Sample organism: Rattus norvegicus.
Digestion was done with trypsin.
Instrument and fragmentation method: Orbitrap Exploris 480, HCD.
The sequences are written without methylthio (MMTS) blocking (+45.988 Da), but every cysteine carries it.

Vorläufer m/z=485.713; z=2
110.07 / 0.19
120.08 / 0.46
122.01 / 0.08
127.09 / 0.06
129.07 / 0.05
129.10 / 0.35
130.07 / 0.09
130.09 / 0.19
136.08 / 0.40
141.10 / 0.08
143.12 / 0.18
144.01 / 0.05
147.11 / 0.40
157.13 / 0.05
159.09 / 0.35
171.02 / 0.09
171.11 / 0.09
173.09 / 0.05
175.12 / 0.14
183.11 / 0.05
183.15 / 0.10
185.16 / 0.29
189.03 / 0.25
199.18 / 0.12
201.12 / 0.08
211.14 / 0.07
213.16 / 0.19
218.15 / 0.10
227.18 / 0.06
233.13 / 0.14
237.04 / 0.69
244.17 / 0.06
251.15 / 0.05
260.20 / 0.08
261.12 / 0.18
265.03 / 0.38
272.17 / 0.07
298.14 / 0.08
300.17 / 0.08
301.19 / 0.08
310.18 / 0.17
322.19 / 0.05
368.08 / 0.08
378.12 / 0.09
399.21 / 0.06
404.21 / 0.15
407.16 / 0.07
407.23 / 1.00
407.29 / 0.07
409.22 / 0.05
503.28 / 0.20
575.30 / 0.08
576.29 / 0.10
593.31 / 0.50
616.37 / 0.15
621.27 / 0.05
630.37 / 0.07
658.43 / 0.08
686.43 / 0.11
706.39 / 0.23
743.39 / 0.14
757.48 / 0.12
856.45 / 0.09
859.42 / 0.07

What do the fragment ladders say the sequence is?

For precursor m/z 485.713 and charge 2+: neutral mass 969.411 Da.

y series, C-terminal end first, starting from the mass of water plus a proton (19.018):
y1 147.11: +128.09 = K
y2 310.18: +163.07 = Y
y3 407.23: +97.05 = P
y4 593.31: +186.08 = W
y5 706.39: +113.08 = L/I
MH+ minus the last y ion: 264.03 = perhaps C(+45.99) + D (order unknown)

b ladder (N-terminus first), start = proton (1.007):
b2 265.03: +264.02 = perhaps C(+45.99) + D (order unknown)
b3 378.12: +113.09 = L/I

Sequence with mass gaps: [gap 264.02]LWPYK. Read L as L or I.

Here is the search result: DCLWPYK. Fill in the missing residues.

264.02: DC[+45.9877], 264.024 by calculation
Whole peptide: calculated 969.409 Da, measured 969.411.

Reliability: very high
Annotated peaks: [(147.11, "y1"), (310.18, "y2"), (407.23, "y3"), (593.31, "y4"), (706.39, "y5"), (265.03, "b2"), (378.12, "b3"), (129.10, "y1-18"), (130.09, "y1-17"), (576.29, "y4-17"), (237.04, "a2"), (233.13, "internal-PY-28"), (261.12, "internal-PY"), (272.17, "internal-LW-28"), (300.17, "internal-LW"), (136.08, "Y immonium"), (159.09, "W immonium")]